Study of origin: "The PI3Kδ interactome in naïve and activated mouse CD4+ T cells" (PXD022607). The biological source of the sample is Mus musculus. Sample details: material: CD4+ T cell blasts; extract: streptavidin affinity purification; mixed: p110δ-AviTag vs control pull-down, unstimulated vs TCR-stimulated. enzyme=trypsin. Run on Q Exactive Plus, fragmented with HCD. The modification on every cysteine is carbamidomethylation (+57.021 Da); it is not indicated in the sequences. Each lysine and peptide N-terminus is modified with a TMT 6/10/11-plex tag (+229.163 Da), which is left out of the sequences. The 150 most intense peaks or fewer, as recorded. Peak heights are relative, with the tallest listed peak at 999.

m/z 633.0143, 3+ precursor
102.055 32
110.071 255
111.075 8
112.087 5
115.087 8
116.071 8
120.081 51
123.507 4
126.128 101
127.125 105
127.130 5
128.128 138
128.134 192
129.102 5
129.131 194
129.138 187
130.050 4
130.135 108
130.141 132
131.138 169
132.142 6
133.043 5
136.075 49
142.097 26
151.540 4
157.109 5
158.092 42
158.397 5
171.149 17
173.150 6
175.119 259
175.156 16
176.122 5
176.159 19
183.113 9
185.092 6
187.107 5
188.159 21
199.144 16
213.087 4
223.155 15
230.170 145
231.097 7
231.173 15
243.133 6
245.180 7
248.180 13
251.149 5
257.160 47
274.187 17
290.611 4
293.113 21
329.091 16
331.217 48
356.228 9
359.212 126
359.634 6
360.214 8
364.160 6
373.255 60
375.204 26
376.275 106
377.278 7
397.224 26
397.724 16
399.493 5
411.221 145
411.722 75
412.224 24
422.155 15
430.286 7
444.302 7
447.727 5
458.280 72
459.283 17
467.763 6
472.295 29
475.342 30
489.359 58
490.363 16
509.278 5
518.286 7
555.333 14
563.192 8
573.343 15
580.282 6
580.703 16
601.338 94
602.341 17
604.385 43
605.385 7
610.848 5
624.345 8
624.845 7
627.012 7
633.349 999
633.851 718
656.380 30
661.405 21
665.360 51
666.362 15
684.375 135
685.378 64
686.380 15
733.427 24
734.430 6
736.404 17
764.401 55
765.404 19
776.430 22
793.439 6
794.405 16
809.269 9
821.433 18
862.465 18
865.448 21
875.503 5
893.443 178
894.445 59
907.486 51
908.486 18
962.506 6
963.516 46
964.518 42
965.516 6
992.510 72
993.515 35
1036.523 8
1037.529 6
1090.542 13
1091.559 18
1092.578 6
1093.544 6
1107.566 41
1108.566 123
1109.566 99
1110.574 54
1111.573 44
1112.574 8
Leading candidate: EVPEHITEEDLK
Confidence: high, 99%
Modified residues: only the fixed ones
Monoisotopic mass: 1896.0246 Da
Explained intensity: 43%
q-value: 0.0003
Protein match: tRNA methyltransferase 10 homolog C (Trmt10c, Q3UFY8)
Location: 102-113
Observed mass: 1896.021 Da
Annotated peaks: y1 (376.275), y2 (489.359), y2++ (245.180), y3 (604.385), y4 (733.427), y5 (862.465), y6 (963.516), b1 (359.212), b2 (458.280), b3 (555.333), b4 (684.375), b5 (821.433), b5++ (411.221), b6++ (467.763), b7++ (518.286), b7-H2O++ (509.278), a1 (331.217), a2 (430.286), a4 (656.380), a5 (793.439), p-H2O+++ (627.012), int(PEH) (364.160), E immonium (102.055), H immonium (110.071), cleaved tag (230.170), tag reporter (126.128), tag reporter (127.125), tag reporter (127.130), tag reporter (128.128), tag reporter (128.134), tag reporter (129.131), tag reporter (129.138), tag reporter (130.135), tag reporter (130.141), tag reporter (131.138), H immonium 13C (111.075), tag reporter 13C (132.142), cleaved tag 13C (231.173), b1 13C (360.214), y1 13C (377.278), b5++ 13C (411.722), b5++ 13C2 (412.224), b2 13C (459.283), y2 13C (490.363), y3 13C (605.385), b4 13C (685.378), b4 13C2 (686.380), y4 13C (734.430), y6 13C (964.518), y6 13C2 (965.516)